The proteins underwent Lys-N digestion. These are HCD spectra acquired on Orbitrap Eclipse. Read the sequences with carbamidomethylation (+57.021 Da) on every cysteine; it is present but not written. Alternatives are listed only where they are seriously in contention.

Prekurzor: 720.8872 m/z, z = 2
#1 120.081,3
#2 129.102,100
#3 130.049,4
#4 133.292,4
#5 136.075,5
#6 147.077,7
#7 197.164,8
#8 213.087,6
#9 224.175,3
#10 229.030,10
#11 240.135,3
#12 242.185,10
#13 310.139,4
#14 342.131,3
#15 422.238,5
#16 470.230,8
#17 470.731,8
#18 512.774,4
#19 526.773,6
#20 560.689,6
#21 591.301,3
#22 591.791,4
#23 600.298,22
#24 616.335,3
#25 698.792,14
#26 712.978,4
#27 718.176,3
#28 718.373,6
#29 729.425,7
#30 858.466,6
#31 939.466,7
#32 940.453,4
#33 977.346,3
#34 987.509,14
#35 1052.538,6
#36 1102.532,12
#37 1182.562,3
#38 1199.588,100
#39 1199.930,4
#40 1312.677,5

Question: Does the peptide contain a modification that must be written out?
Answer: The answer is no.

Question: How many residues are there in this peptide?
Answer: Residues: 12.

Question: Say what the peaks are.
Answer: y5 616.335, y6 +L 729.425, y7 +E 858.466, y8 +E 987.509, y9 +D 1102.532, y10 +P 1199.588, y10^2 600.298, y11 +I 1312.677, b2 +KI 242.185, y1-H2O 130.049, y10-NH3 1182.562, b2-H2O 224.175, int. PD 213.087, int. PDE 342.131

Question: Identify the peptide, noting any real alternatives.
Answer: KIPDEELRQALE
Confidence: 0.99
Other possibilities: none

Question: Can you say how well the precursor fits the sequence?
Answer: The mass error is -1.5 ppm, as the calculated m/z is 720.8883.

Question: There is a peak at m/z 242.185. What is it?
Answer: That peak, m/z 242.185, is b2: the first 2 residues (KI), charge 1+.

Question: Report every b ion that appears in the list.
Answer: b2.

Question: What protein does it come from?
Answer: Endophilin-A2 (SH3GL1, Q99961), residues 177 to 188 (shared; other genes: 1).